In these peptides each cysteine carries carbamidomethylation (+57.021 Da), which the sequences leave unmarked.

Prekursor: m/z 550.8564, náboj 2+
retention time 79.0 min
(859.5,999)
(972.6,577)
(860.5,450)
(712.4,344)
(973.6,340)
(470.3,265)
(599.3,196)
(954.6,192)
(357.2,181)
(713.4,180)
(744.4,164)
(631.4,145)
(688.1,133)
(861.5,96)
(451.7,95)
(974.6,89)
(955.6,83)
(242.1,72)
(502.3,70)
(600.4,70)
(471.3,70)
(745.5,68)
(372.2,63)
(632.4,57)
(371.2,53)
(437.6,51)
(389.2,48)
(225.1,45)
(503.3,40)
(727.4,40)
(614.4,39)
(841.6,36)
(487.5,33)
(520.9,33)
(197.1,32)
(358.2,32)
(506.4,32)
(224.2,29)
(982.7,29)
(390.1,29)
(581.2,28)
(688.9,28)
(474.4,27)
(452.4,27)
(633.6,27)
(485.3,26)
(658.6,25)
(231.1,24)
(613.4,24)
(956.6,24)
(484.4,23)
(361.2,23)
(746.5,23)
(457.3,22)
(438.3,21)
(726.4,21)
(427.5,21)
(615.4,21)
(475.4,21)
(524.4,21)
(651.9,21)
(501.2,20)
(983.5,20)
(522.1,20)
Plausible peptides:
1. KLFIELPIK, probability 99%
Modified residues: none
Formula: C55H93N11O12
Monoisotopic mass: 1099.7005 Da
Backbone bonds with an ion: 7 of 8
Taxon: Mesomycoplasma hyopneumoniae
Ion assignments: 357.2: y3, 470.3: y4, 599.3: y5, 712.4: y6, 859.5: y7, 972.6: y8, 389.2: b3, 502.3: b4, 631.4: b5, 744.4: b6, 954.6: b8, 224.2: b2-H2O, 225.1: b2-NH3, 371.2: b3-H2O, 372.2: b3-NH3, 484.4: b4-H2O, 485.3: b4-NH3, 614.4: b5-NH3, 726.4: b6-H2O, 727.4: b6-NH3, 361.2: a3, 358.2: y3 iso1, 471.3: y4 iso1, 600.4: y5 iso1, 632.4: b5 iso1, 713.4: y6 iso1, 745.5: b6 iso1, 860.5: y7 iso1, 973.6: y8 iso1

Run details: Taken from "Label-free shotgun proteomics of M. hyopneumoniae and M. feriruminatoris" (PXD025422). The study's record names Mesomycoplasma hyopneumoniae 232 and Mycoplasma feriruminatoris. Peptides were generated by digestion with trypsin. Instrument = LTQ Orbitrap Velos; fragmentation = CID. Low-resolution MS/MS; allow 0.5 m/z on fragment masses.